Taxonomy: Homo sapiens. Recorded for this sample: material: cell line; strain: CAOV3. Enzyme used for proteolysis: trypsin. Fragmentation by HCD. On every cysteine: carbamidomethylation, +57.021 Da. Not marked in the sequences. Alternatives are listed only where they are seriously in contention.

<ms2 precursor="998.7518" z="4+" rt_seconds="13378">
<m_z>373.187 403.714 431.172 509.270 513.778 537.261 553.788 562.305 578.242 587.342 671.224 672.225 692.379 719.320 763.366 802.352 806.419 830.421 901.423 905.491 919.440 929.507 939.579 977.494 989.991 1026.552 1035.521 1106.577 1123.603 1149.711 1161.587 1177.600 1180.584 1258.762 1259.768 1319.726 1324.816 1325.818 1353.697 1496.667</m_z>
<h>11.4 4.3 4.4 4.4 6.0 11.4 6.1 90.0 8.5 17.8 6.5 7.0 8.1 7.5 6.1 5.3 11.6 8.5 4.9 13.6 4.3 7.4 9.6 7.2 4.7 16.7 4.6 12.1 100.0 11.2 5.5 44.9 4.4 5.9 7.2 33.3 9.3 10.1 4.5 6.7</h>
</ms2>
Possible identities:
- PLHSSGINVNAAPFQSM(ox)QTVFNMNAPVPPVNEPETLK [0.45]
- PLHSSGINVNAAPFQSMQTVFNM(ox)NAPVPPVNEPETLK [0.40]
The peaks do not settle the modification site.
Taxon: Homo sapiens
Precursor neutral mass: 3990.978 Da
Peaks accounted for (best match): {"internal PFQ": 373.19, "b8(2+)": 403.71, "internal NMNA": 431.17, "y9(2+)": 513.78, "y10-NH3(2+)": 553.79, "y10(2+)": 562.31, "y5": 587.34, "b7": 692.38, "b8": 806.42, "y7": 830.42, "b9": 905.49, "y9": 1026.55, "y10-NH3": 1106.58, "y10": 1123.60, "y12": 1319.73}